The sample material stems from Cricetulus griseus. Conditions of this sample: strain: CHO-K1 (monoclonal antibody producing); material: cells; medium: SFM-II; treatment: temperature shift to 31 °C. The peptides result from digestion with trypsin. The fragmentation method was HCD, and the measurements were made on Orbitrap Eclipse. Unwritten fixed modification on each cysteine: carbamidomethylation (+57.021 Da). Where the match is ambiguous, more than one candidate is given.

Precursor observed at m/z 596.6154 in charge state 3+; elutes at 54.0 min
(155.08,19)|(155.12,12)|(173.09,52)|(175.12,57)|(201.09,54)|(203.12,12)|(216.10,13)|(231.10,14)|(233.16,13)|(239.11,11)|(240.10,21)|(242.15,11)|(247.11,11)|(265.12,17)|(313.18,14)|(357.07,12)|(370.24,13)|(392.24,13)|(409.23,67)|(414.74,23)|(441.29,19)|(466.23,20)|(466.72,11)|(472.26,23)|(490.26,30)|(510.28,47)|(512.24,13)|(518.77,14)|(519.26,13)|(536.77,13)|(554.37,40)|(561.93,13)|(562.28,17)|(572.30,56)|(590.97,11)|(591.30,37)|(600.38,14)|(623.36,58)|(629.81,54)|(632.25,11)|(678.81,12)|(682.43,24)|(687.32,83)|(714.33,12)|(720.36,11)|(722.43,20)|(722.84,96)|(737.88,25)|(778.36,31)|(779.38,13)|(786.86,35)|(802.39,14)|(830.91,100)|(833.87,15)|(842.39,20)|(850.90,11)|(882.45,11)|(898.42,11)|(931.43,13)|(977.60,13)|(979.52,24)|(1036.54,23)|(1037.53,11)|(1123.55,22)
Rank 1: AEYTEASGPCVLTPHR - 0.99
PTMs: only the fixed ones; Calculated monoisotopic mass: 1786.8308 Da; Mass error: -3.6 ppm; Neutral mass: 1786.824 Da; Order not fixed by the main ion series: A1-E2, Y3-A6, P14-H15
Fragment assignments:
mz,ion
175.12,y1
409.23,y3
510.28,y4
623.36,y5
722.43,y6
882.45,y7
979.52,y8
490.26,y8^2
1036.54,y9
518.77,y9^2
1123.55,y10
562.28,y10^2
201.09,b2
173.09,a2
216.10,ASG internal